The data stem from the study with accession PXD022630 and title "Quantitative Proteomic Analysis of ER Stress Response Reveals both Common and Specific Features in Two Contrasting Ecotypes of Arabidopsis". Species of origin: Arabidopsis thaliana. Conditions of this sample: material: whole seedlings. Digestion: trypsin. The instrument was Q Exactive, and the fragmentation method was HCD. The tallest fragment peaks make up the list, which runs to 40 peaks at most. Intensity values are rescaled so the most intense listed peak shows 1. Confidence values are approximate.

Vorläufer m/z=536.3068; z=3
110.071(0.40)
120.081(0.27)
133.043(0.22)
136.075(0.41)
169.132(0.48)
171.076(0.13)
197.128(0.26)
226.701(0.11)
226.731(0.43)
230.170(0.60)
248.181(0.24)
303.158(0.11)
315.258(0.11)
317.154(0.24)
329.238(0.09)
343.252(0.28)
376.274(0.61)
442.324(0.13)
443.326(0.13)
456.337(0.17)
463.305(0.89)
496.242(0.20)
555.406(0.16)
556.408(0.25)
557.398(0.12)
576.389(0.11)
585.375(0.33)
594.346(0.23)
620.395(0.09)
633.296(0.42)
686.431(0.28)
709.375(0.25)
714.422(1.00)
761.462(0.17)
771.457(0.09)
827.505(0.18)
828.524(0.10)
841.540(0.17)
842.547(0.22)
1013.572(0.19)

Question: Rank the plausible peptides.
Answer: (+229.16)-LIEELADMSK(+229.16), 0.99

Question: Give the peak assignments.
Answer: 230.170 (whole tag); 315.258 (a1); 343.252 (b1); 376.274 (y1); 456.337 (b2); 463.305 (y2); 585.375 (b3); 594.346 (y3); 686.431 (a4); 709.375 (y4); 714.422 (b4); 827.505 (b5); 1013.572 (b7)

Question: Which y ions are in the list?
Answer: y1, y2, y3 and y4.

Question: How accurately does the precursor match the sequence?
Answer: Theoretical m/z 536.3091; mass error -4.2 ppm.

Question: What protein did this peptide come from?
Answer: Chaperone protein dnaJ A6, chloroplastic (DJA6, Q9SJZ7), residues 424 to 433; number of other genes with the same peptide: 1.